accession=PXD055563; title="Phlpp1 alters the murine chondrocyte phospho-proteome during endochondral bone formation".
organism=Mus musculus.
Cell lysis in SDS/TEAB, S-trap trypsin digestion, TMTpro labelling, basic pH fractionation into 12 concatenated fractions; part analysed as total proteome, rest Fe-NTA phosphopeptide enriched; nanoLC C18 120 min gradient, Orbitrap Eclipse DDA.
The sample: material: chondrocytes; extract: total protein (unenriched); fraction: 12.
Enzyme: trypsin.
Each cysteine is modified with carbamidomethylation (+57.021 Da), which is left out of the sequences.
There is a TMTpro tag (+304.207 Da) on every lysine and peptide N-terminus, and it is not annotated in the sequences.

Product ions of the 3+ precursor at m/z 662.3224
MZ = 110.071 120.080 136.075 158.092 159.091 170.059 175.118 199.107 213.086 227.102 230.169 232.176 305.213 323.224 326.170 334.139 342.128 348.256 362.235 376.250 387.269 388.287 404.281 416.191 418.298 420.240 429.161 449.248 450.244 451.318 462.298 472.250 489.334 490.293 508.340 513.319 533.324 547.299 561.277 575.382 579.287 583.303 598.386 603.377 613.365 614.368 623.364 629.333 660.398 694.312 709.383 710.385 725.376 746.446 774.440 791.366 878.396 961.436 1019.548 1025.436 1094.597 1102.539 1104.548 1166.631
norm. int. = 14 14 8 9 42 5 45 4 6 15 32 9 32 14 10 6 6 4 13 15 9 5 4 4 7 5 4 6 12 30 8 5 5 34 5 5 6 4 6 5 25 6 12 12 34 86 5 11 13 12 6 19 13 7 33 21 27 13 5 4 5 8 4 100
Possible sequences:
1. GQLGNWM(+15.99)SPDEFQR: 99%
Calculated monoisotopic mass: 1983.9434 Da | Precursor error: +1.0 ppm | Share of listed intensity explained: 42% | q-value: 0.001 | Protein: Phosphoenolpyruvate carboxykinase [GTP], mitochondrial (Pck2, Q8BH04) | Precursor neutral mass: 1983.945 Da
Fragment annotation:
120.080  imm. F
158.092  y1-NH3
159.091  imm. W
175.118  y1
305.213  whole tag
342.128  PDE internal
362.235  b1
429.161  SPDE internal
450.244  y3
462.298  a2
490.293  b2
561.277  y4-H2O
575.382  a3
579.287  y4
603.377  b3
660.398  b4
694.312  y5
746.446  a5
774.440  b5
791.366  y6
878.396  y7
961.436  y8-CH4SO
1025.436  y8